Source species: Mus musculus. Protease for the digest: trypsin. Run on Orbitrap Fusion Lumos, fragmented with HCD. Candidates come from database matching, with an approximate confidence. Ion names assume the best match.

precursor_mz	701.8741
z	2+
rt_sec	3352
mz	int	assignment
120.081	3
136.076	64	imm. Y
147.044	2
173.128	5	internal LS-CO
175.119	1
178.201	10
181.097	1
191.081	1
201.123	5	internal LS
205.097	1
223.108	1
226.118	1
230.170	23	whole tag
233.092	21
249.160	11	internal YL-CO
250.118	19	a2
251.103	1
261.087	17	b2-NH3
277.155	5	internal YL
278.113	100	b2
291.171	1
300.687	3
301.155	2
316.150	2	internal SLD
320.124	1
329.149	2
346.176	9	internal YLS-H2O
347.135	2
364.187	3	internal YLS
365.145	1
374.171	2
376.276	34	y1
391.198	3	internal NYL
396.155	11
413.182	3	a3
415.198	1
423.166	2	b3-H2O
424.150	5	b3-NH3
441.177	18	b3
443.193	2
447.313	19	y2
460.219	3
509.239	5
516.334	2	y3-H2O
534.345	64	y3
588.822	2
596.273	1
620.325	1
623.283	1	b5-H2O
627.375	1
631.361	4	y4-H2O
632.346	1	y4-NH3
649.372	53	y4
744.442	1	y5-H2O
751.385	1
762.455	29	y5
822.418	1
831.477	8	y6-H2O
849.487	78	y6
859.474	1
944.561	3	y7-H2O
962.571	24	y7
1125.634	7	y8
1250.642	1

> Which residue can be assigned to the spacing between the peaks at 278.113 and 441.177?
Observed difference: 163.064. Matching residue: tyrosine (Y). Residue mass: 163.063.

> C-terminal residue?
Lysine, K.

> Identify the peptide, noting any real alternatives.
#1 YNYLSLDSAK(+229.16) - almost certain

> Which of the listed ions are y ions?
y1, y2, y3, y4, y5, y6, y7 and y8.

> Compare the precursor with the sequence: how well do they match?
-0.5 ppm, based on a calculated m/z of 701.8744.